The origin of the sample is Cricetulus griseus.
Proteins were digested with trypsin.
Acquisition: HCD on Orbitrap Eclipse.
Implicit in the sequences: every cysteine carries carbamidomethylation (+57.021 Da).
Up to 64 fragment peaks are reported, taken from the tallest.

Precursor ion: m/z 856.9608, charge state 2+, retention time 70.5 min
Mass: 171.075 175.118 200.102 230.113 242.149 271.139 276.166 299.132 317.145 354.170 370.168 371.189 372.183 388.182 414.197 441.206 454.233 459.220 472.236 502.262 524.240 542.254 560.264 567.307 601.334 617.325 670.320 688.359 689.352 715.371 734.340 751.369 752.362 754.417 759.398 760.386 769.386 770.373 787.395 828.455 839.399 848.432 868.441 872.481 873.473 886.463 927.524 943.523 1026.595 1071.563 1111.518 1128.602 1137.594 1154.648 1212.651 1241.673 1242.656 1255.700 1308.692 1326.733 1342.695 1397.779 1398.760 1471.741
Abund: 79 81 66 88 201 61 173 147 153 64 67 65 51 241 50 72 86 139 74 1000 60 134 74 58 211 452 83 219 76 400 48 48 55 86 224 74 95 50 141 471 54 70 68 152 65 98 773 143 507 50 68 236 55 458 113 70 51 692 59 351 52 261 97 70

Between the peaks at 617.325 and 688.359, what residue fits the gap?
The spacing comes out at 71.034. That corresponds to alanine (A), residue mass 71.037.

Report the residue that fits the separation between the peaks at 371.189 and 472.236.
The step is 101.047; threonine (T) has residue mass 101.048 and matches it.

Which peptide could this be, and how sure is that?
LQETLGQALAAPGSSAAK (confident)

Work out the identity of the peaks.
y(7) (617.325); y(8) (688.359); y(9) (759.398); y(10) (872.481); y(11) (943.523); y(12) (1071.563); y(13) (1128.602); y(14) (1241.673); b(2) (242.149); b(3) (371.189); b(4) (472.236); y(6)-H2O (502.262); b(3)-NH3 (354.170); b(4)-H2O (454.233); b(5)-H2O (567.307); int SAA (230.113); int SSAA (317.145)